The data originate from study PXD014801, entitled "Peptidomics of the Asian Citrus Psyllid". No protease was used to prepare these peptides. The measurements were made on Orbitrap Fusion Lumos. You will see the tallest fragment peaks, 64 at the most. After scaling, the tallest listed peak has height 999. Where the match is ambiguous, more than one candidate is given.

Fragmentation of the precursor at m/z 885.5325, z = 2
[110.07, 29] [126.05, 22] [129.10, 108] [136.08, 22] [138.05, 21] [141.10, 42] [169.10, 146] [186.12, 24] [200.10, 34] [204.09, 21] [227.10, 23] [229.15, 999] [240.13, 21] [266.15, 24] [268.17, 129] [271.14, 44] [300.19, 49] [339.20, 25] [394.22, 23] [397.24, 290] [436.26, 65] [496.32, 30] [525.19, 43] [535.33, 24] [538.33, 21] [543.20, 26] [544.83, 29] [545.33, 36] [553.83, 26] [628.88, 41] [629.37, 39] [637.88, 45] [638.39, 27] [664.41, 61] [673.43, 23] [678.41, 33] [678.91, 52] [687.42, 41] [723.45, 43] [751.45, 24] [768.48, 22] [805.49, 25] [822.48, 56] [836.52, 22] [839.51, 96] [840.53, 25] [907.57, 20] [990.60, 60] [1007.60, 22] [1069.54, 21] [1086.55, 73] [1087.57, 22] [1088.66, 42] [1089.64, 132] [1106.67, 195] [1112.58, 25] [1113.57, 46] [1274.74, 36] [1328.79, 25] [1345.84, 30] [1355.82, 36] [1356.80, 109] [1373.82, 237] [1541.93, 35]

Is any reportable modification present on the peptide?
No.

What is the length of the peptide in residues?
19 residues.

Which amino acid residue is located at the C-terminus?
L/I (leucine or isoleucine).

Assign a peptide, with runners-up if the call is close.
QAALGKKAAPAVPAVPAPI (firm, 99%)

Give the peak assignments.
141.10 [AP-CO internal] | 169.10 [AP internal] | 186.12 [GK internal] | 200.10 [b2] | 229.15 [y2] | 240.13 [AAP internal] | 266.15 [PAP internal] | 268.17 [PAV internal] | 271.14 [b3] | 300.19 [y3] | 339.20 [APAV internal] | 397.24 [y4] | 436.26 [PAVPA internal] | 496.32 [y5] | 535.33 [PAVPAV internal] | 544.83 [b12-H2O(2+)] | 545.33 [b12-NH3(2+)] | 553.83 [b12(2+)] | 628.88 [b14-H2O(2+)] | 629.37 [b14-NH3(2+)] | 637.88 [b14(2+)] | 664.41 [y7] | 678.41 [b15-H2O(2+)] | 678.91 [b15-NH3(2+)] | 687.42 [b15(2+)] | 751.45 [b8-NH3] | 768.48 [b8] | 822.48 [b9-NH3] | 839.51 [b9] | 1007.60 [b11] | 1088.66 [b12-H2O] | 1089.64 [b12-NH3] | 1106.67 [b12] | 1274.74 [b14] | 1355.82 [b15-H2O] | 1356.80 [b15-NH3] | 1373.82 [b15] | 1541.93 [b17]

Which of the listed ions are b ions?
b2, b3, b8, b9, b11, b12, b14, b15 and b17.